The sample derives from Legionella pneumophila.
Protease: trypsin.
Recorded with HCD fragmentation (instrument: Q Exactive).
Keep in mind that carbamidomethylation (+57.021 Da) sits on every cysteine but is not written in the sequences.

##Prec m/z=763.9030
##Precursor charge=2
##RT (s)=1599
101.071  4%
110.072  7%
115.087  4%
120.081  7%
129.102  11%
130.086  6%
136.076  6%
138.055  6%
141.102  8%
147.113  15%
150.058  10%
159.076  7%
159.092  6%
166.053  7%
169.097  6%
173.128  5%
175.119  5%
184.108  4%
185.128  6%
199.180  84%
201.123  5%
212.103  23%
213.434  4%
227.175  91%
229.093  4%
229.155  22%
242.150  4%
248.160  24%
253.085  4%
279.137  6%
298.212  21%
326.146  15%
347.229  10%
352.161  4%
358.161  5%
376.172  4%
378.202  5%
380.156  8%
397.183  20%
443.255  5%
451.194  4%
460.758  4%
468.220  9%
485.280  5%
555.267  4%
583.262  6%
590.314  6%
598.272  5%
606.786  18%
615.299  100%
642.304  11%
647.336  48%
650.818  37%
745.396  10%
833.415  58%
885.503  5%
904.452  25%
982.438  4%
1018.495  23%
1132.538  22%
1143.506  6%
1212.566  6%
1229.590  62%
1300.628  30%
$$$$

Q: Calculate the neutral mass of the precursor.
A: 1525.791 Da, found by subtracting 1.00728 from the m/z and multiplying the difference by 2.

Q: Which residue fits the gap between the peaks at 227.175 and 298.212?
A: The interval measures 71.037 and matches alanine (A), residue mass 71.037.

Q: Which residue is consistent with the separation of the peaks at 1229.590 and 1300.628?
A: Subtraction gives 71.038, which matches the residue mass of alanine (A) (71.037).

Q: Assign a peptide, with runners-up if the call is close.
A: IIAPNNAWGNEVTK
Estimated probability: 99%

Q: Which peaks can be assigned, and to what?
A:
- y(1)-H2O, 129.102
- y(1)-NH3, 130.086
- internal AP-CO, 141.102
- y(1), 147.113
- imm. W, 159.092
- internal AP, 169.097
- internal VT-CO, 173.128
- internal PN-CO, 184.108
- internal IA, 185.128
- a(2), 199.180
- internal VT, 201.123
- internal PN, 212.103
- b(2), 227.175
- internal NN, 229.093
- y(2), 248.160
- b(3), 298.212
- internal PNN, 326.146
- y(3), 347.229
- internal APNN, 397.183
- internal PNNAW, 583.262
- y(5), 590.314
- y(11)-NH3 2+, 606.786
- y(11) 2+, 615.299
- y(12)-NH3 2+, 642.304
- y(6), 647.336
- y(12) 2+, 650.818
- y(7), 833.415
- y(8), 904.452
- y(9), 1018.495
- y(10), 1132.538
- y(11)-NH3, 1212.566
- y(11), 1229.590
- y(12), 1300.628